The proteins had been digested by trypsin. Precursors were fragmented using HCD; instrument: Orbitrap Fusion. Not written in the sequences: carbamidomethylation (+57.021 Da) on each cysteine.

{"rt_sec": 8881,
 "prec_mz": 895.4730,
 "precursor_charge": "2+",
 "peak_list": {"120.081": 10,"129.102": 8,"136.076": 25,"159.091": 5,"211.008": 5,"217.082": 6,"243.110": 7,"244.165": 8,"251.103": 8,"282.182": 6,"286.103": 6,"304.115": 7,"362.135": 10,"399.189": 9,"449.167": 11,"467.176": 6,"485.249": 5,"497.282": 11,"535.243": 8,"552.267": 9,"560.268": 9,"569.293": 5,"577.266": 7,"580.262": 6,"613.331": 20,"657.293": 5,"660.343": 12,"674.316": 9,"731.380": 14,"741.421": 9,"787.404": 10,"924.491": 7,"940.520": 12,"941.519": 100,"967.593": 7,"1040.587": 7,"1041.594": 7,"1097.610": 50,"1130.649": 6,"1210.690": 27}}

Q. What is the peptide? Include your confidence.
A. YSESLLGVPIAYDNIK[Label:13C(6)15N(2)]
Match probability: 99%

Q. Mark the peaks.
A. 136.076: imm Y, 217.082: internal SE, 251.103: b2, 282.182: internal PIA, 286.103: internal SES-H2O, 304.115: internal SES, 362.135: b3-H2O, 449.167: b4-H2O, 467.176: b4, 497.282: y4, 552.267: a5, 560.268: internal PIAYD, 580.262: b5, 660.343: y5, 674.316: internal PIAYDN, 731.380: y6, 924.491: y8-NH3, 941.519: y8, 1040.587: y9, 1041.594: y9 13C, 1097.610: y10, 1210.690: y11